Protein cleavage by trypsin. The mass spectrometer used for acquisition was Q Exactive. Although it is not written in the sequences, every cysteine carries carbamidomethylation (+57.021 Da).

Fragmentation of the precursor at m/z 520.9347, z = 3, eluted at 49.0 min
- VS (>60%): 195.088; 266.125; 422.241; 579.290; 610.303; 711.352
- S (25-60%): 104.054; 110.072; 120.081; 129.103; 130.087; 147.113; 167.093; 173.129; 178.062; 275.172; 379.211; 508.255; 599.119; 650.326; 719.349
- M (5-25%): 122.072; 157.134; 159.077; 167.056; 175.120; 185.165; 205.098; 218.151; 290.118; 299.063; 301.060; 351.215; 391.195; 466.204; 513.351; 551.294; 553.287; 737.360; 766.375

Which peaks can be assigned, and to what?
147.113 [y1] | 218.151 [y2] | 275.172 [y3] | 422.241 [y4] | 553.287 [y5] | 610.303 [y6] | 711.352 [y7] | 195.088 [b2] | 266.125 [b3] | 379.211 [b4] | 508.255 [b5] | 579.290 [b6] | 650.326 [b7] | 737.360 [b8] | 129.103 [y1-H2O] | 130.087 [y1-NH3] | 719.349 [b8-H2O] | 167.093 [a2] | 351.215 [a4] | 551.294 [a6] | 159.077 [int AS] | 205.098 [int FG] | 290.118 [int TGM] | 104.054 [imm(M)] | 110.072 [imm(H)] | 120.081 [imm(F)]

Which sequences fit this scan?
GHAIEAASLTGMFGAK
Confidence in the match: 99%
Alternatives: none